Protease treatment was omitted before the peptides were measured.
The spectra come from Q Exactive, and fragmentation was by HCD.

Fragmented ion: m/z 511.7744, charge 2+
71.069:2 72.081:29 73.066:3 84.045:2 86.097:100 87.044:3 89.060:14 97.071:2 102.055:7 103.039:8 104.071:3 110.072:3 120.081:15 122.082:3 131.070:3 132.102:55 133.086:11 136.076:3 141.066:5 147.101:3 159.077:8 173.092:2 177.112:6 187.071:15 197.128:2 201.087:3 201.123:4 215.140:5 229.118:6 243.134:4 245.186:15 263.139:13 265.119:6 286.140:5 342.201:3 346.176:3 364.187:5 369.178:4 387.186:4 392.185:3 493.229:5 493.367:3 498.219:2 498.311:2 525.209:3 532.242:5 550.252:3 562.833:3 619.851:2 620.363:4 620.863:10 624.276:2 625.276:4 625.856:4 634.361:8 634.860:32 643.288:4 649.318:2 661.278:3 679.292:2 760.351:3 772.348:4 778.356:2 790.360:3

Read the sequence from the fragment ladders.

Converting the precursor at m/z 511.7744 (2+) to neutral mass gives 1021.534 Da.

Start at 1.007 (a proton) and follow the b series from the N-terminus:
b ion 187.071: +186.064 = possibly W, or A + D, or E + G
b ion 286.140: +99.069 = V
b ion 387.186: +101.046 = T
b ion 550.252: +163.066 = Y
b ion 649.318: +99.066 = V
b ion 778.356: +129.038 = E
From the end of the b ladder to the whole peptide (MH+, less water): 226.17 = possibly L/I + L/I

Combined: <186.064>VTYVE<226.17>. These steps give only the mass of each gap.

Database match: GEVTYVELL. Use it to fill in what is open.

Gap 186.064 -> GE (186.064)
Gap 226.17 -> LL (226.168)
Whole peptide: calculated 1021.533 Da, measured 1021.534.

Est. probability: 99%
Identified fragments:
ion	m/z
imm. L/I	86.10
y1	132.10
imm. V	72.08
b2	187.07
y2	245.19
internal-YV	263.14
a2	159.08
imm. E	102.06
internal-EV	229.12
internal-TY	265.12
b3	286.14
b5-18	532.24
internal-EL-28	215.14
internal-EVTY	493.23
internal-VTY	364.19
internal-EL	243.13
internal-VT	201.12
b4	387.19
b4-18	369.18
imm. Y	136.08
b5	550.25
b7-18	760.35
internal-VTY-18	346.18
internal-VEL	342.20
b6	649.32
b7	778.36
imm. E-18	84.05